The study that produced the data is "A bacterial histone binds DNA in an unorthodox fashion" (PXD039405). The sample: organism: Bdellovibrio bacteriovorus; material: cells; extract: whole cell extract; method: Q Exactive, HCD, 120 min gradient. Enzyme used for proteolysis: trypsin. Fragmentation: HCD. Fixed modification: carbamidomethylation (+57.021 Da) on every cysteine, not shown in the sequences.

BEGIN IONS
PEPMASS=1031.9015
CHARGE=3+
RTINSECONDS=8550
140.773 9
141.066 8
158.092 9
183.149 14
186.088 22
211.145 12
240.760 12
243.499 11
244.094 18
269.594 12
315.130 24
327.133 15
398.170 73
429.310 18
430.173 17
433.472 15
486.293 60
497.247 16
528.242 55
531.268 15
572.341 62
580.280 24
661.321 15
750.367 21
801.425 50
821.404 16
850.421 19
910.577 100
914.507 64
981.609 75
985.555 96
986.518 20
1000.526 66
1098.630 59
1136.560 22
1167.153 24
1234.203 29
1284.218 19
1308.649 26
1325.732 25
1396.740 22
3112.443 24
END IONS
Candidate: NAENVVAM[Oxidation]ELLSATQALDLLAPLKPSAAVK
Certainty: uncertain, 60%
Neutral mass: 3092.683 Da
Annotation: a2 at 158.092, b2 at 186.088, b3 at 315.130, b5 at 528.242, y6 at 572.341, y9 at 910.577, y10 at 981.609, y24++ at 1234.203